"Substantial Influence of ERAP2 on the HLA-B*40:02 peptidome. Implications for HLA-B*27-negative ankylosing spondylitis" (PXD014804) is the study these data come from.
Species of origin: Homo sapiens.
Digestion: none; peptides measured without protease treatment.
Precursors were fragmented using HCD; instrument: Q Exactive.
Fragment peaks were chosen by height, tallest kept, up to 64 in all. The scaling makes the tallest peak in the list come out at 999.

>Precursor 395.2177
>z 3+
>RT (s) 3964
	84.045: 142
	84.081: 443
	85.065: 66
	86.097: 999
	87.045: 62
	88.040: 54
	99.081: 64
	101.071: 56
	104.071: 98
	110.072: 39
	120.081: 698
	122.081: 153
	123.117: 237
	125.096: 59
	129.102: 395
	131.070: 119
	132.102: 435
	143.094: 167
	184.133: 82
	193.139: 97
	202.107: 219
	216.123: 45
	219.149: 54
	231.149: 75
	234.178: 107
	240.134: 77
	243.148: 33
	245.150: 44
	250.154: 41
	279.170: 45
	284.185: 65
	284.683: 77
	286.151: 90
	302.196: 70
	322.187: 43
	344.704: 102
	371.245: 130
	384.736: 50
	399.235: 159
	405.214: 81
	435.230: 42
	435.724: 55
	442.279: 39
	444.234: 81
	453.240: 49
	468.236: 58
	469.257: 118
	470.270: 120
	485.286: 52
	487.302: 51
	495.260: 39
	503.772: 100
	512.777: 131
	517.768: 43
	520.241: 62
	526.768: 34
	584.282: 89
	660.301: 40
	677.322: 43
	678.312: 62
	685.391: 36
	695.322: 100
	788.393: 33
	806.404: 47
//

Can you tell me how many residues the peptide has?
10 residues long.

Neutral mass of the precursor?
Subtract 1.00728 from the m/z and multiply the result by 3: 1182.631 Da.

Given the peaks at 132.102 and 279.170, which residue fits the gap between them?
The spacing comes out at 147.068. That corresponds to phenylalanine (F), residue mass 147.068.

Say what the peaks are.
  84.045 immonium E-H2O
  84.081 immonium K-NH3
  86.097 immonium L/I
  88.040 immonium D
  120.081 immonium F
  132.102 y1
  240.134 b2-H2O
  279.170 y2
  405.214 b3
  444.234 b8-H2O²⁺
  453.240 b8²⁺
  517.768 b9-H2O²⁺
  520.241 b4
  660.301 b6-H2O
  678.312 b6
  788.393 b7-H2O
  806.404 b7

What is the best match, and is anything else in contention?
KEFDGTKVFL
Probability correct: 0.99

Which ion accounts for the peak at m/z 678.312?
That peak, m/z 678.312, is b6: the first 6 residues (KEFDGT), charge 1+.

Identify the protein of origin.
tRNA (cytosine(72)-C(5))-methyltransferase NSUN6 (NSUN6, Q8TEA1), residues 163 to 172.

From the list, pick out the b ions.
b3, b4, b6, b7 and b8.